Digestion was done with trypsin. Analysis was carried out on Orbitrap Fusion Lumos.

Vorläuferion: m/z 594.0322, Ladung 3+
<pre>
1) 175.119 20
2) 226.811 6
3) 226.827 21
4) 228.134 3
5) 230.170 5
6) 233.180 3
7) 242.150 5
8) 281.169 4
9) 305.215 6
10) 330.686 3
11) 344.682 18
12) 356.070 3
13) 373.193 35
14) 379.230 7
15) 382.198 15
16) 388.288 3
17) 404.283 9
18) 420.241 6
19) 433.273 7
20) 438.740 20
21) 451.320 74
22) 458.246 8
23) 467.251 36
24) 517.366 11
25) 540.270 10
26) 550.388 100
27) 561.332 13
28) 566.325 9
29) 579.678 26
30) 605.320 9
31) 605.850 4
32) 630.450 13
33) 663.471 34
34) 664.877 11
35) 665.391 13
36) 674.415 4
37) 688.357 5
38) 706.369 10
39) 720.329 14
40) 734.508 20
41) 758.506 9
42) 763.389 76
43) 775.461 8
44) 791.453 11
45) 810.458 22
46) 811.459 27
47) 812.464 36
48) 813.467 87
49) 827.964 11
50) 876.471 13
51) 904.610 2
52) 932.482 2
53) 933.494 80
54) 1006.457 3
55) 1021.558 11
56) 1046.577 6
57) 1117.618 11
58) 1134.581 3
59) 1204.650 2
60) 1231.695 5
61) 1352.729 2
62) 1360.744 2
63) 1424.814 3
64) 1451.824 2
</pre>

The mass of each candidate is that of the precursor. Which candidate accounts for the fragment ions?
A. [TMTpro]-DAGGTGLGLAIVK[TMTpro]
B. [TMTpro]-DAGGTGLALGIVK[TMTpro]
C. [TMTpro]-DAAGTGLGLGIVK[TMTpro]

Option A. Matches among the b and y ions: 13 for A, 10 for B and 5 for C.

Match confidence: 99%
Fragment assignments: [(451.320, "y1"), (550.388, "y2"), (663.471, "y3"), (734.508, "y4"), (904.610, "y6"), (420.241, "b1"), (605.320, "b4"), (706.369, "b5"), (763.389, "b6"), (876.471, "b7"), (933.494, "b8"), (1046.577, "b9"), (1117.618, "b10"), (688.357, "b5-H2O"), (228.134, "int GLG"), (242.150, "int GLA"), (305.215, "whole tag")]
Likely interfering peptide: [TMTpro]-QQLTEAAPPLPVVSVPHMR, 4+, precursor 594.34. Ions: y1 175.119, y4 540.270, b2 561.332, b3 674.415, b4 775.461, y9 1021.558, y11 1231.695